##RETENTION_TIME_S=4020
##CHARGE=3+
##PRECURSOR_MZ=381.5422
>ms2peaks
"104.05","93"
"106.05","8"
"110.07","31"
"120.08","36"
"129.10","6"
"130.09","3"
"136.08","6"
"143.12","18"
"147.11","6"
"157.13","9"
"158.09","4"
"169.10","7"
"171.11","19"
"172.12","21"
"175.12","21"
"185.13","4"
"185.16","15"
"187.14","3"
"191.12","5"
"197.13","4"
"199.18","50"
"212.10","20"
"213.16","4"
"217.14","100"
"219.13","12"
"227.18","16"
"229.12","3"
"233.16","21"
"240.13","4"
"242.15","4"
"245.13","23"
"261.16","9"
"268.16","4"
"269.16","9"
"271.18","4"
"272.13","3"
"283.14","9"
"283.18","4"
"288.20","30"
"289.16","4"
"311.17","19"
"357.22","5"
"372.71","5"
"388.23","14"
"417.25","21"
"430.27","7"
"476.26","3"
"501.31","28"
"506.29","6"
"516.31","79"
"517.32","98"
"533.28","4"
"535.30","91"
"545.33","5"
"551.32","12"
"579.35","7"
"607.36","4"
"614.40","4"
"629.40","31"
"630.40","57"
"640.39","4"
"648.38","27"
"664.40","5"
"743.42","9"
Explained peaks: [(104.05, "Imm-M"), (110.07, "Imm-H"), (269.16, "y2"), (372.71, "y7++"), (506.29, "y10++"), (607.36, "y6")]
Potential peptides:
#1 MPAVHGAPIHI (0.40)
#2 ATPELDVEIR (0.30)
The evidence is split between these peptides.
Observed mass: 1141.605 Da

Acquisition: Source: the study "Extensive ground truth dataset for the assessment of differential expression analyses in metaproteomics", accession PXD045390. The peptides result from digestion with trypsin. Mass spectrometer Orbitrap Exploris 480, fragmentation HCD.